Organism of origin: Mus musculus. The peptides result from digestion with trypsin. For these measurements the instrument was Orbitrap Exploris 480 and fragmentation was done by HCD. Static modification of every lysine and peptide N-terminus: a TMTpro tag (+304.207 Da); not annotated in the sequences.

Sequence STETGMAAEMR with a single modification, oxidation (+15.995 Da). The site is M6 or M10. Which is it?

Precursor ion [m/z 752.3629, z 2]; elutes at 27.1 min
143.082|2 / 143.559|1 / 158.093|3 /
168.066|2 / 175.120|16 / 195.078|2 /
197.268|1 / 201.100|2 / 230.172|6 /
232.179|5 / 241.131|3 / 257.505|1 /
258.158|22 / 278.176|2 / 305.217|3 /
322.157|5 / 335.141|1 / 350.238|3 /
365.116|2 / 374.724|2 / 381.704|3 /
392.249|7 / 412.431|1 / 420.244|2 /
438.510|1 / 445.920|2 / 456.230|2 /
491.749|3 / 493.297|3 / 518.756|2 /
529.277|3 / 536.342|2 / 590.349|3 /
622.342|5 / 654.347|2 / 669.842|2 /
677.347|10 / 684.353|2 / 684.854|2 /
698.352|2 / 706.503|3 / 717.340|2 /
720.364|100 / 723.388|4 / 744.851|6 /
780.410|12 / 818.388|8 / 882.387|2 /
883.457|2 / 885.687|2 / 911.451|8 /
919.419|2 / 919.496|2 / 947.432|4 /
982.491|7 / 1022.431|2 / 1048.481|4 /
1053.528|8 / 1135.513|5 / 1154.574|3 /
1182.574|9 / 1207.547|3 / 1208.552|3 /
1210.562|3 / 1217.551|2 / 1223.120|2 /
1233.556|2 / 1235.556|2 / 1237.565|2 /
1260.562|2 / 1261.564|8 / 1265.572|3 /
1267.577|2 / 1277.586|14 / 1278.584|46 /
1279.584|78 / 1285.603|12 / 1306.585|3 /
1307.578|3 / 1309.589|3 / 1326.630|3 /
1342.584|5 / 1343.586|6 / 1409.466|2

b6 at 911.451, b8 at 1053.528 and b9 at 1182.574 can be matched with the modification on M10, but not with it on M6. M10 bears the modification, and the peptide is STETGMAAEM[+15.9949]R.

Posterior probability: 0.99
Fragment matches: y1-NH3 = 158.093, y1 = 175.120, y2-CH4SO = 258.158, tag ion = 305.217, y2 = 322.157, b1 = 392.249, b2 = 493.297, y5-CH4SO = 529.277, b3 = 622.342, y7-CH4SO = 717.340, parent-CH4SO(2+) = 720.364, b4 = 723.388, b5 = 780.410, y8-CH4SO = 818.388, y8 = 882.387, a6 = 883.457, b6 = 911.451, y9-CH4SO = 947.432, b7 = 982.491, y10-CH4SO = 1048.481, b8 = 1053.528, a9 = 1154.574, b9 = 1182.574